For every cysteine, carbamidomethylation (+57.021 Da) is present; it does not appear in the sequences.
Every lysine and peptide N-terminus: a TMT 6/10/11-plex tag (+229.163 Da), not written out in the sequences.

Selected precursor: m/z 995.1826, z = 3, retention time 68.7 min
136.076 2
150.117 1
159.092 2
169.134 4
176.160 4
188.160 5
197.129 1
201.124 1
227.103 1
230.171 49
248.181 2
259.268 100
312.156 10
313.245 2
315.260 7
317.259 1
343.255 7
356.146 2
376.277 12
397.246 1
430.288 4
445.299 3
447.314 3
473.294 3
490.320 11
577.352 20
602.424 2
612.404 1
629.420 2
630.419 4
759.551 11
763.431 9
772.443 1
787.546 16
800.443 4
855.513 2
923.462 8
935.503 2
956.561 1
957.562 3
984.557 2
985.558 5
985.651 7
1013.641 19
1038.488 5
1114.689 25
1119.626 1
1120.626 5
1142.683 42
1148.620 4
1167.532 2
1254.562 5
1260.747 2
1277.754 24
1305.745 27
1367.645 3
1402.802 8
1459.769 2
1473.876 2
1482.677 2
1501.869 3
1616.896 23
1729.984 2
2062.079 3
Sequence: ISKPEEYPVDLSEDCWSNK, 0.99
Molecular formula: C124[13C]12H210N27[15N]3O42S | Calculated mass: 2982.5253 Da | Precursor mass error: +0.2 ppm | Bonds covered: 17 of 18 | From protein: Nicotinate phosphoribosyltransferase (pncB, O32090) | Residues: 454-472 | Protein's organism: Bacillus subtilis | Neutral mass: 2982.526 Da
Annotation: immonium Y 136.076 | immonium W 159.092 | internal PV-CO 169.134 | internal PV 197.129 | internal LS 201.124 | internal PE 227.103 | cleaved tag 230.171 | internal PVD 312.156 | a(1) 315.260 | b(1) 343.255 | internal PEE 356.146 | y(1) 376.277 | b(2) 430.288 | internal SK 445.299 | y(2)-NH3 473.294 | y(2) 490.320 | y(3) 577.352 | a(3) 759.551 | y(4) 763.431 | b(3) 787.546 | b(10)-NH3²⁺ 800.443 | y(5) 923.462 | a(5) 985.651 | b(5) 1013.641 | y(6) 1038.488 | a(6) 1114.689 | b(6) 1142.683 | y(7) 1167.532 | y(8) 1254.562 | a(7) 1277.754 | b(7) 1305.745 | y(9) 1367.645 | b(8) 1402.802 | a(9) 1473.876 | y(10) 1482.677 | b(9) 1501.869 | b(10) 1616.896 | b(11) 1729.984

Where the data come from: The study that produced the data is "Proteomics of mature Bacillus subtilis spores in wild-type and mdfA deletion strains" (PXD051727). The sample was prepared from Bacillus subtilis PY79. Sample conditions: strain: PY79; material: mature spores; extract: high pH reversed-phase peptide fraction; fraction: 4. The digesting enzyme was trypsin. These spectra were measured on Orbitrap Fusion.